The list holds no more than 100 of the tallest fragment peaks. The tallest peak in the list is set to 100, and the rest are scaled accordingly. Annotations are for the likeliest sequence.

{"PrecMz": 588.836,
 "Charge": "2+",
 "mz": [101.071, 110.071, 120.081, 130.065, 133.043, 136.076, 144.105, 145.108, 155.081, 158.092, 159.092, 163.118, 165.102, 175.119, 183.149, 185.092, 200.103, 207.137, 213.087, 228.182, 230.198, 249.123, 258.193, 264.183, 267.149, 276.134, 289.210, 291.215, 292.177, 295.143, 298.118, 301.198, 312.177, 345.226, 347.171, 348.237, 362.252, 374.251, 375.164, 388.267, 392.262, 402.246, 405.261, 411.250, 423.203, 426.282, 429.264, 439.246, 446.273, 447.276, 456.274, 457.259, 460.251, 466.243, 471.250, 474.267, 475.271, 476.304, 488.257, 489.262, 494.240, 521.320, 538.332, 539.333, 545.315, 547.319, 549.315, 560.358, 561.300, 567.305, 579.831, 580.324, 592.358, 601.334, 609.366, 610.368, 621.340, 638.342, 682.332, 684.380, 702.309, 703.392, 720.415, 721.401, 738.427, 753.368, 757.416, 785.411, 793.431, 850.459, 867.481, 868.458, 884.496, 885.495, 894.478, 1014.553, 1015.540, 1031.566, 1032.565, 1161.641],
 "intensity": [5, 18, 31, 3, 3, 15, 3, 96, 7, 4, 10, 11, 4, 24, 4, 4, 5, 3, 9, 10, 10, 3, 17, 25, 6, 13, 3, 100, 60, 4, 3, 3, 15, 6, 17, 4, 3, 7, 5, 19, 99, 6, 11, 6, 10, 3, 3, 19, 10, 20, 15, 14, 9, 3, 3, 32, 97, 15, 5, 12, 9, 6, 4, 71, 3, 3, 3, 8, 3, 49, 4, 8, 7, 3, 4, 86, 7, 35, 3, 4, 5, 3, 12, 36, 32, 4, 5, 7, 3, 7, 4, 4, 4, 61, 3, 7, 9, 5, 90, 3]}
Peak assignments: 291.22 is y1 +K(itraq4), 392.26 is y2 +T, 539.33 is y3 +F, 610.37 is y4 +A, 738.43 is y5 +Q, 885.50 is y6 +F, 292.18 is b1 +(itraq4)-F, 439.25 is b2 +F, 567.31 is b3 +Q, 638.34 is b4 +A, 785.41 is b5 +F, 374.25 is y2-H2O, 521.32 is y3-H2O, 592.36 is y4-H2O, 720.42 is y5-H2O, 721.40 is y5-NH3, 867.48 is y6-H2O, 264.18 is a1, 411.25 is a2, 757.42 is a5, 579.83 is p-H2O²⁺, 580.32 is p-NH3²⁺, 200.10 is internal QA, 249.12 is internal FT, 276.13 is internal FQ, 347.17 is internal FQA, 494.24 is internal FQAF, 101.07 is imm. Q, 120.08 is imm. F, 145.11 is tag ion
Likeliest peptide: (itraq4)-FFQAFTK(itraq4) (confidence 0.99)
Modifications: an iTRAQ 4-plex tag on the N-terminus and an iTRAQ 4-plex tag on K7; Share of listed intensity explained: 57%; Bonds covered: 6 of 6; Source protein: Sulfhydryl oxidase 1 (Qsox1, Q8BND5); Position in protein: 126-132; Protein's organism: Mus musculus; Measured neutral mass: 1175.657 Da

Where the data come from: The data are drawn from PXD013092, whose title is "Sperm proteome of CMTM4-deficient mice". Sample: Mus musculus. Sample conditions: material: sperm; itraq mix: Cmtm4 knockout and wild type. Enzyme: trypsin. Recorded on Q Exactive.